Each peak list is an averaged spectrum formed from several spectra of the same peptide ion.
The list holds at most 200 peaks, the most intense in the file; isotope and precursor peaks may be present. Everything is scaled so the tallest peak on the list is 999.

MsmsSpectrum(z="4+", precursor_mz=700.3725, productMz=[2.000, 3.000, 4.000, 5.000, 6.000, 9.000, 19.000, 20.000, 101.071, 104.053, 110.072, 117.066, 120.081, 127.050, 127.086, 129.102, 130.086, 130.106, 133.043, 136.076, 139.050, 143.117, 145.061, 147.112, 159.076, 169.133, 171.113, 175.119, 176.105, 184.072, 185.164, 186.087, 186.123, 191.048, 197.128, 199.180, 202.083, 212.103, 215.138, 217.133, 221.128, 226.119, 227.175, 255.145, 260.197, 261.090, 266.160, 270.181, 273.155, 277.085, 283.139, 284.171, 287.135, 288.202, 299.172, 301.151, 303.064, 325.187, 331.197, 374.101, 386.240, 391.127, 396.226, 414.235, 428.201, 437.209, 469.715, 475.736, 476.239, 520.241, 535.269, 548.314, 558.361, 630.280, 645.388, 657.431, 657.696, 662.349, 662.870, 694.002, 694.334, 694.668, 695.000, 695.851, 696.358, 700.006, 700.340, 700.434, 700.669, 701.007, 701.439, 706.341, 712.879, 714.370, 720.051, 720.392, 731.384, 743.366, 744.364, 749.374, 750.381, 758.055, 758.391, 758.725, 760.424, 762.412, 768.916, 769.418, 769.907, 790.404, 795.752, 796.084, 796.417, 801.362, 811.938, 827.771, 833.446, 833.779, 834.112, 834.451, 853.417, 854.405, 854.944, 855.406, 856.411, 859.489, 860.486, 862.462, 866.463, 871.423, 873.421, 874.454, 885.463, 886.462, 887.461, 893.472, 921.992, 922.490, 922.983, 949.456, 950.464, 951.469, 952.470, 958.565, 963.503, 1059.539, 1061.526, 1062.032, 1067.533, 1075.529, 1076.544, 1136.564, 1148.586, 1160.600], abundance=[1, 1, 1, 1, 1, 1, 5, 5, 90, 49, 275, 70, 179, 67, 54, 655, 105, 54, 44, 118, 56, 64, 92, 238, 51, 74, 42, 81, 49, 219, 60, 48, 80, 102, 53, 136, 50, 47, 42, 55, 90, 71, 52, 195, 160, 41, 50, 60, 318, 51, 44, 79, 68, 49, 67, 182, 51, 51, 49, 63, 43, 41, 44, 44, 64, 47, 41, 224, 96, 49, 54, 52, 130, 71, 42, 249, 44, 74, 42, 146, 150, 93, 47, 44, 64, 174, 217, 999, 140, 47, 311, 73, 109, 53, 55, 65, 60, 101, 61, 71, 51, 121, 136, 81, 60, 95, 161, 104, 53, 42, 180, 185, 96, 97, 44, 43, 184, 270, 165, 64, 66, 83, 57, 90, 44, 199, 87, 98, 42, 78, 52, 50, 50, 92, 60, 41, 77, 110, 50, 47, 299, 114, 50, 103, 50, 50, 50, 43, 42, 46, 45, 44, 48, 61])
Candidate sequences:
#1 GSGVIIDADKGYVVTNNHVVDNATVIK: 99%
PTMs: none
Chemical formula: C122H200N34O41
Share of listed intensity explained: 39%
Bonds covered: 19 of 26
From protein: Periplasmic serine endoprotease DegP (degP, P0C0V0)
Species: Escherichia coli
Assigned peaks:
| m/z | ion |
|---|---|
| 129.102 | y1-H2O |
| 273.155 | a4 |
| 110.072 | Imm-H |
| 833.779 | y23^3+ isotope |
| 147.112 | y1 |
| 184.072 | b3-H2O |
| 859.489 | y8 |
| 796.084 | y22^3+ isotope |
| 833.446 | y23^3+ |
| 301.151 | b4 |
| 795.752 | y22^3+ |
| 834.112 | y23^3+ 2nd isotope |
| 260.197 | y2 |
| 758.391 | y21^3+ isotope |
| 758.055 | y21^3+ |
| 136.076 | Imm-Y |
| 922.490 | y17^2+ isotope |
| 712.879 | y13^2+ |
| 130.086 | y1-NH3 |
| 958.565 | y9 |
| 796.417 | y22^3+ 2nd isotope |
| 762.412 | y14^2+ |
| 145.061 | b2 |
| 860.486 | y8 isotope |
| 758.725 | y21^3+ 2nd isotope |
| 921.992 | y17^2+ |
| 662.349 | y12^2+ |
| 117.066 | a2 |
| 287.135 | internal NAT |
| 127.050 | b2-H2O |
| 834.451 | y23^3+ 3rd isotope |
| 760.424 | y7 |
| 270.181 | internal GVI |
| 130.106 | y1-H2O isotope |
| 548.314 | y10^2+ |
| 922.983 | y17^2+ 2nd isotope |
| 202.083 | b3 |
| 657.696 | y18^3+ |
| 396.226 | b5-H2O |
| 414.235 | b5 |
| 811.938 | y15^2+ |
| 283.139 | b4-H2O |
| 386.240 | a5 |
| 645.388 | y6 |
| 866.463 | y24^3+ |
| 893.472 | y16^2+ |

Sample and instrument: Organism: Escherichia coli. Precursors were fragmented using HCD.